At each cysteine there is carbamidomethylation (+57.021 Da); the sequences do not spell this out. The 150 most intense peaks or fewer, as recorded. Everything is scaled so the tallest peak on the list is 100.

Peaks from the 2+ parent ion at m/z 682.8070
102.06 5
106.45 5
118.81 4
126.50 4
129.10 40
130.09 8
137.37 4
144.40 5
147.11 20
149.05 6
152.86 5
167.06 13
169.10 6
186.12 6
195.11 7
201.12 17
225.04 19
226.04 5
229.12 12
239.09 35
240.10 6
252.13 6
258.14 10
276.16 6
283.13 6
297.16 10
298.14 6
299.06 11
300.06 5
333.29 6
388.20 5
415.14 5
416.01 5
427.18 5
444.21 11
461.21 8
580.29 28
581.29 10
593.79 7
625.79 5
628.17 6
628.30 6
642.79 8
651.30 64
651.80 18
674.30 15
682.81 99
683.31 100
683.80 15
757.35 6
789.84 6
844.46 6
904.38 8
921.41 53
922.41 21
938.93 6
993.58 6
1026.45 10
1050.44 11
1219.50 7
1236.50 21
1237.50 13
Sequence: KGEEPEDYQGGR (prob. 0.90)
Mods: none | Formula: C56H85N17O23 | Theoretical neutral mass: 1363.6004 Da | Bond coverage: 5 of 11 | From protein: Protein disulfide-isomerase A6 (PDIA6, A0A671WDS1) | Location: 250-261
Ions assigned: 102.06 E immonium, 169.10 b(2)-NH3, 186.12 b(2), 297.16 b(3)-H2O, 298.14 b(3)-NH3, 427.18 b(4)-NH3, 444.21 b(4), 461.21 y(8)²⁺, 580.29 y(5), 581.29 y(5) 13C, 674.30 parent-NH3²⁺, 682.81 parent²⁺, 683.31 parent²⁺ 13C, 683.80 parent²⁺ 13C2, 904.38 y(8)-NH3, 921.41 y(8), 922.41 y(8) 13C, 1050.44 y(9), 1219.50 y(11)-NH3, 1236.50 y(11), 1237.50 y(11) 13C

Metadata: Sample from Sparus aurata. Conditions of this sample: material: liver; trial: net handling; time: 45 days. Digestion of the proteins employed trypsin. Mass spectrometer: Q Exactive.